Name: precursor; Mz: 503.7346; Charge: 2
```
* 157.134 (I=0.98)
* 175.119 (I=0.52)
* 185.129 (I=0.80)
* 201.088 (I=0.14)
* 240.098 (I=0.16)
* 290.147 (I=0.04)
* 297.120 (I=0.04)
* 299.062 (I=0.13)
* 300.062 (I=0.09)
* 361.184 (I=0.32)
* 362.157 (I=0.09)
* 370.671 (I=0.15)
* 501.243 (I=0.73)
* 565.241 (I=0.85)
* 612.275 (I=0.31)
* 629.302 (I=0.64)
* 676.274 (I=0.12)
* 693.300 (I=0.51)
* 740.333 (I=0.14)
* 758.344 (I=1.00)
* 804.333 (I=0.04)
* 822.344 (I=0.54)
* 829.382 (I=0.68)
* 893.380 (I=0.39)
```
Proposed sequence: LAEQGM(ox)ADR - very strong, 99%
Monoisotopic mass: 1005.4549 Da
Bonds covered: 7 of 8
Residues whose order the peaks leave open: G5-M6
Peak annotations: y1 (175.12), y2 (290.15), y3 (361.18), y5 (565.24), y6 (693.30), y7 (822.34), y8 (893.38), b2 (185.13), y5-64 (501.24), y6-64 (629.30), y6-17 (676.27), y7-64 (758.34), y7-18 (804.33), y8-64 (829.38), a2 (157.13), int. AE (201.09)

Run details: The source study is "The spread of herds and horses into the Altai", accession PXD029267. Experimental condition: organism: Homo sapiens; material: dental calculus (ancient). Digest: trypsin. What were the spectra measured on? Q Exactive HF.